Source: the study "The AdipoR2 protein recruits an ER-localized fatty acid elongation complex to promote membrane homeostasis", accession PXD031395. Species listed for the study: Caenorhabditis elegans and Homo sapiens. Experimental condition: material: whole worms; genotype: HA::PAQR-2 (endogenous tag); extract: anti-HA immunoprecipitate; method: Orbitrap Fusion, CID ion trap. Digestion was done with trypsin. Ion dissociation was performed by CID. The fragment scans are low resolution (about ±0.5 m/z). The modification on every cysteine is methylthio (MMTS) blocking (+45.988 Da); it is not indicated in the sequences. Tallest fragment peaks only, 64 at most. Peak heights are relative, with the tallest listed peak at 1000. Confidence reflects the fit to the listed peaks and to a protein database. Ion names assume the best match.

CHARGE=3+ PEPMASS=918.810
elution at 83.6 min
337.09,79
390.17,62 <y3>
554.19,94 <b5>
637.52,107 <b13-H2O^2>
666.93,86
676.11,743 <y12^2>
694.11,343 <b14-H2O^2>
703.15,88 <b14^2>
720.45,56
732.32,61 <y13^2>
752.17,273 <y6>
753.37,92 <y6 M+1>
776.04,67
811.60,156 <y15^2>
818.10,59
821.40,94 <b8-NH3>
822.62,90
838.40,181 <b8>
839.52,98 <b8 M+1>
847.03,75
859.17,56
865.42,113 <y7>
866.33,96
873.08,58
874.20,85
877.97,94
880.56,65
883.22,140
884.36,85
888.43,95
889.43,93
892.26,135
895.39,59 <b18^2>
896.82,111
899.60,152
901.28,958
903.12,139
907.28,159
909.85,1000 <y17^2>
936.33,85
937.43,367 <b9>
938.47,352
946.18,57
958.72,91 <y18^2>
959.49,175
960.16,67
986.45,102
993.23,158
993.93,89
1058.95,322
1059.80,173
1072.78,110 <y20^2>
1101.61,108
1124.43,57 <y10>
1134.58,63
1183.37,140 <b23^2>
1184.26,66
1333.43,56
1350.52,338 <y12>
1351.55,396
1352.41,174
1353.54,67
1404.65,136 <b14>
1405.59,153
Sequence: AQIQIGNIVPVGTLPEGTTICNVENK (confidence 90%)
Modified residues: only the fixed ones | Molecular formula: C118H200N32O39S2 | Calculated mass: 2753.4092 Da | Explained intensity: 46% | Backbone bonds with an ion: 12 of 25 | Source protein: Large ribosomal subunit protein uL2 (rpl-8, Q9XVF7) | Residues: 94-119 | Organism: Caenorhabditis elegans | Measured neutral mass: 2753.408 Da | Residues whose order the peaks leave open: A1-I5, N7-I8, P10-V11, G12-T13, P15-E16, G17-T18, C21-V23, E24-K26